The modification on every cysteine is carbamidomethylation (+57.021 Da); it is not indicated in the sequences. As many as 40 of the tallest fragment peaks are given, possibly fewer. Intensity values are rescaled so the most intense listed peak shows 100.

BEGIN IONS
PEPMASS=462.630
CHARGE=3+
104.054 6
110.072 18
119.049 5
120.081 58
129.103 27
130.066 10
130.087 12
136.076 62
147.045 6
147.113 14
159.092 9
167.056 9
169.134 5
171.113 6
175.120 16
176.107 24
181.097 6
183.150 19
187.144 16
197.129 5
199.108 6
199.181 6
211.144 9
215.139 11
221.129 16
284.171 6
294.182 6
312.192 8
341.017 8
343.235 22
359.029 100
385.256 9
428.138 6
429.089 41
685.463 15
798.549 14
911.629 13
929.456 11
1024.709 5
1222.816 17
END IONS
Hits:
* YPTLLLTLKPVK (confidence 99%)
Mods: none | Theoretical neutral mass: 1384.8694 Da | Share of listed intensity explained: 33% | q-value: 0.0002 | Observed mass: 1384.868 Da | Order taken from the database: P2-T3, T7-K9, P10-V11
Peak labels:
147.113	y1
343.235	y3
685.463	y6
798.549	y7
911.629	y8
1024.709	y9
1222.816	y11
129.103	y1-H2O
130.087	y1-NH3
294.182	int. PTL-H2O
312.192	int. PTL
136.076	imm Y

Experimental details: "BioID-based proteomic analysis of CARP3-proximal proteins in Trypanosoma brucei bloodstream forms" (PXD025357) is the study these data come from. Derived from Trypanosoma brucei. Proteolytic enzyme: trypsin. Measurements were performed with Q Exactive as the instrument. Fragment m/z values are singly charged equivalents where a charge could be assigned, and as recorded otherwise.